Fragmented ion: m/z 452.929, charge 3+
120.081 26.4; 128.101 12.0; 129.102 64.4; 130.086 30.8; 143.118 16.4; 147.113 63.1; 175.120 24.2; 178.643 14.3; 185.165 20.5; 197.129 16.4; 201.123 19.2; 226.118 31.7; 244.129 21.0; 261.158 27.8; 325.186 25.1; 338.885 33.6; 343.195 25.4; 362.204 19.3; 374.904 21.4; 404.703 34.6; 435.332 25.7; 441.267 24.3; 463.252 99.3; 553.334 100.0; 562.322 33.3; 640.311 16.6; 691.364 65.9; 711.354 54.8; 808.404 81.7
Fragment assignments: 129.102 y1-18; 130.086 y1-17; 147.113 y1; 197.129 int. VP; 201.123 int. VT; 226.118 b2-18; 244.129 b2; 261.158 y2; 325.186 b3-18; 343.195 b3; 362.204 y3; 463.252 y4; 553.334 b5; 562.322 y5; 691.364 y6
Suggested sequence: DKVPLLEVTTNK 99%
Modifications: none | Molecular formula: C60H105N15O20 | Calculated mass: 1355.7660 Da | Protein: UDP-galactose transporter senju isoform X1 (LOC113497552, A0A7E5VXU6) | Protein positions: 346-357 | Species: Trichoplusia ni | Precursor neutral mass: 1355.765 Da

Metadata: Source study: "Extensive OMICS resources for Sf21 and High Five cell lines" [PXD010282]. Species listed for the study: Spodoptera frugiperda and Trichoplusia ni. The sample: strain: High Five; material: cells; extract: tryptic peptides, high pH reversed-phase prefractionated; method: MaxQuant Andromeda peak list, HCD FTMS. The protease here was trypsin. Multiply charged fragments may be listed at their singly charged m/z, since the data were charge-deconvoluted.